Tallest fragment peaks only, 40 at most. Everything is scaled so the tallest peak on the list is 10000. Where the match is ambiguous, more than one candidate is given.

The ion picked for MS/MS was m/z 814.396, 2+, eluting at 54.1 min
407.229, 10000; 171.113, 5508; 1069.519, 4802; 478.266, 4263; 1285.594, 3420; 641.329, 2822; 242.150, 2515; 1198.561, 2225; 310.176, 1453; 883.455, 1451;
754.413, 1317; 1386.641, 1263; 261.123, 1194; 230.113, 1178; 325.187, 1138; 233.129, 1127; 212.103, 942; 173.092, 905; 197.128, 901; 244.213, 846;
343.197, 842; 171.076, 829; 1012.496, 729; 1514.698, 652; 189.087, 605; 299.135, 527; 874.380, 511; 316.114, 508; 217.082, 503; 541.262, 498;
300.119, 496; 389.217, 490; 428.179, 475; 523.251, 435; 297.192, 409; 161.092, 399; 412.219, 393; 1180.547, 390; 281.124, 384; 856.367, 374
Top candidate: LGATSEGEEIYAPYK (0.99)
Mods: none
Molecular formula: C73H110N16O26
Monoisotopic mass: 1626.7777 Da
Explained intensity: 93%
Residues whose order the peaks leave open: Y14-K15
Annotated peaks: y2 at 310.176, y3 at 407.229, y4 at 478.266, y5 at 641.329, y6 at 754.413, y7 at 883.455, y8 at 1012.496, y9 at 1069.519, y10 at 1198.561, y11 at 1285.594, y12 at 1386.641, y14 at 1514.698, b2 at 171.113, b3 at 242.150, b4 at 343.197, b9 at 874.380, y3-H2O at 389.217, y10-H2O at 1180.547, b4-H2O at 325.187, b5-H2O at 412.219, b6-H2O at 541.262, b9-H2O at 856.367, int. TS-CO at 161.092, int. TS-H2O at 171.076, int. AT at 173.092, int. TS at 189.087, int. GAT-H2O at 212.103, int. SE at 217.082, int. GAT at 230.113, int. PY-CO at 233.129, int. PY at 261.123, int. EGE at 316.114

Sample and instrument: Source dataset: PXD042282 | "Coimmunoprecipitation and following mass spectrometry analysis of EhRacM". Organism: Entamoeba histolytica HM-1:IMSS. The sample: strain: HM-1:IMSS; material: trophozoites; genotype: empty vector (pEhEx-HA mock); treatment: DSP crosslinking; medium: BIS medium; extract: anti-HA co-immunoprecipitation eluate. Proteins were digested with trypsin. Note that the instrument was Orbitrap Fusion Lumos.